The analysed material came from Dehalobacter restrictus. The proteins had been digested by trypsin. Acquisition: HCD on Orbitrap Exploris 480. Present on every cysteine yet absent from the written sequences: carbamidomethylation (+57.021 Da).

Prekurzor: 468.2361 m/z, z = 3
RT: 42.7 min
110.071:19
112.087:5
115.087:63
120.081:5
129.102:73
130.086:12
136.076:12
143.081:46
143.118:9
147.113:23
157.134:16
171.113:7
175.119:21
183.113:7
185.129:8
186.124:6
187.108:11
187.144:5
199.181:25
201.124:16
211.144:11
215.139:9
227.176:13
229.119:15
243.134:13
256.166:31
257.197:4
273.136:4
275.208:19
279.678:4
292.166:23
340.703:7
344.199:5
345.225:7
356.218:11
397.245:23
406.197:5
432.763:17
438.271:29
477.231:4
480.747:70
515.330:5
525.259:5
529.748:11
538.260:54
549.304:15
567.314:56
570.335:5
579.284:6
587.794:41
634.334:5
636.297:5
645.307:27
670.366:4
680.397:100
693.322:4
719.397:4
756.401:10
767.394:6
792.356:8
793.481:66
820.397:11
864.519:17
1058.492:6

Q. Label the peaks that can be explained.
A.
175.119	y1 +R
279.678	y4²⁺ +NLR
344.199	y5²⁺ +E
480.747	y8²⁺ +GSE
538.260	y9²⁺ +N[Deamidated]
587.794	y10²⁺ +V
645.307	y11²⁺ +D
229.119	b2 +ID
670.366	y5-NH3
1058.492	y9-NH3
529.748	y9-NH3²⁺
579.284	y10-NH3²⁺
636.297	y11-H2O²⁺
201.124	a2
112.087	R-NH3 immonium

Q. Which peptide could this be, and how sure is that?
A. IDVN[Deamidated]GSEENLRR - 0.99

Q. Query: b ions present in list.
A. b2.

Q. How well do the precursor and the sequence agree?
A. The calculated value is m/z 468.2356, and the resulting error is +1.2 ppm.

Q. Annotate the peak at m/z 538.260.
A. The annotation at m/z 538.260 is y9²⁺, which stands for the last 9 residues (NGSEENLRR), charge 2+.

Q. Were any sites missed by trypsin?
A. It contains 1, located after R11.